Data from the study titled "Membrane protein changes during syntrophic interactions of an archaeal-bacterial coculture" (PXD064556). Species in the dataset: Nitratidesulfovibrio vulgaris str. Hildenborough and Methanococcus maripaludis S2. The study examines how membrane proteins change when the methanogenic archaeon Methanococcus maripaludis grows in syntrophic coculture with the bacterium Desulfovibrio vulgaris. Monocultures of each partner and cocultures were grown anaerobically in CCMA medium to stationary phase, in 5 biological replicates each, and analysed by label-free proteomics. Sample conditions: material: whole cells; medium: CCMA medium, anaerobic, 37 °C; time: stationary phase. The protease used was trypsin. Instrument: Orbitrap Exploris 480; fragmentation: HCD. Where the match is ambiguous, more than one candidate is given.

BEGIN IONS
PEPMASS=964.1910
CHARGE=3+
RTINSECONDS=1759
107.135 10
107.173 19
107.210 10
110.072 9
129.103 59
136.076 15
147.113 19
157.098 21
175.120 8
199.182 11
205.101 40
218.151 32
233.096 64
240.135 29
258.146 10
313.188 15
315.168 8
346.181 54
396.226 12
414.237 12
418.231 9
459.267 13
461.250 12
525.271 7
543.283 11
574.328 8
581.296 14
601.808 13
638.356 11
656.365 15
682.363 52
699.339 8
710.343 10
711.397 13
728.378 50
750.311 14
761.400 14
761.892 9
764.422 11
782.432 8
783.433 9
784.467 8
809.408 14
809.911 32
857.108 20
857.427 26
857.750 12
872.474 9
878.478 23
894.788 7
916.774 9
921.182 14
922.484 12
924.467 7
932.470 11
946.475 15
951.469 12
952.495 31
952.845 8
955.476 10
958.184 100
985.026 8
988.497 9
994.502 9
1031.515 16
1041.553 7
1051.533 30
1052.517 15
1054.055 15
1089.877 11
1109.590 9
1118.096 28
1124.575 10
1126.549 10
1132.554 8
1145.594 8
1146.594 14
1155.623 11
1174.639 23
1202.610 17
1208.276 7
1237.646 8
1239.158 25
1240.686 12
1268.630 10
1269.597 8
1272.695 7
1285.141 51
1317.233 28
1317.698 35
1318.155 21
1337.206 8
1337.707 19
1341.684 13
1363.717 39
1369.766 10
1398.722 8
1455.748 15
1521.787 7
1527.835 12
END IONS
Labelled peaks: 129.103 y1-H2O, 136.076 Imm-Y, 147.113 y1, 218.151 y2, 240.135 b2-H2O, 258.146 b2, 313.188 int(PSK), 315.168 b3, 396.226 b4-H2O, 414.237 b4, 418.231 y4, 525.271 b5-H2O, 543.283 b5, 581.296 y5, 638.356 b6-H2O, 656.365 b6, 682.363 y12++, 710.343 y6, 761.400 y14++, 764.422 b14++, 784.467 b7, 809.408 y7, 878.478 y24+++, 922.484 y8, 958.184 prec-H2O+++, 985.026 b18++, 1051.533 y9, 1054.055 y19++, 1109.590 y20-NH3++, 1118.096 y20++, 1155.623 b21++, 1174.639 y21++, 1239.158 y22++, 1272.695 b23++, 1337.206 b24++, 1337.707 b24++ isotope, 1363.717 y12, 1369.766 b12, 1521.787 y14, 1527.835 b14
Suggested sequence: EKGVEIKTEILEGTPSKEIVEYAEAK
Confidence in the match: very high, 99%
Close rivals: none in contention
Mods: none | Chemical formula: C128H212N30O45 | Intensity explained: 44% | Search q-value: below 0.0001 | Protein match: Universal stress protein (Usp) (MMP0585, Q6LZN9) | Location: 78-103 | Organism: Methanococcus maripaludis | Order taken from the database: E1-K2, T8-E12, G13-T14, P15-K17
Probable second peptide in the scan: TMLLQDGDGQILPSHSVSAGLDYPGVGPEHAHLGATGR, charge 4, m/z 964.23; its peaks: 175.120 y1, 233.096 b2, 346.181 b3, 459.267 b4, 461.250 y5, 711.397 y7, 782.432 y8, 1145.594 y11, 1202.610 y12, 1455.748 y15